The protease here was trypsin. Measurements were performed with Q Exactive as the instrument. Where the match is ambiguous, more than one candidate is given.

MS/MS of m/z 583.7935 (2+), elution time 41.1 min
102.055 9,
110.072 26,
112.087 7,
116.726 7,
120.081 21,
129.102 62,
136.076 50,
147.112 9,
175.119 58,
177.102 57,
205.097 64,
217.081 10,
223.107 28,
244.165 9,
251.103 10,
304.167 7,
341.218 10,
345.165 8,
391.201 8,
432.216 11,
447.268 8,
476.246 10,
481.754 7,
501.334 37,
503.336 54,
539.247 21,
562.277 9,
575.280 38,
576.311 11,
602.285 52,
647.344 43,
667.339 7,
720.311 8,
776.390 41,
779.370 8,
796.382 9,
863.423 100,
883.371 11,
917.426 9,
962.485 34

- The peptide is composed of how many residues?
  11 residues in total.

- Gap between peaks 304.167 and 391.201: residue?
  For a gap of 87.034, the match is serine (S), with residue mass 87.032.

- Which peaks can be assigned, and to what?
  102.055 (imm. E), 112.087 (imm. R-NH3), 120.081 (imm. F), 175.119 (y1), 177.102 (a2), 205.097 (b2), 217.081 (internal-SE), 304.167 (b3), 391.201 (b4), 432.216 (y8 2+), 447.268 (y4), 481.754 (y9 2+), 575.280 (precursor-NH3 2+), 576.311 (y5), 647.344 (y6), 720.311 (b7), 776.390 (y7), 863.423 (y8), 962.485 (y9)

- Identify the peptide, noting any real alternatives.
  GFVSEAESGKR, 99%

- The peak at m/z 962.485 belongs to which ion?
  m/z 962.485 is labelled y9, which refers to the last 9 residues (VSEAESGKR), charge 1+.

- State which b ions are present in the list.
  b2, b3, b4 and b7.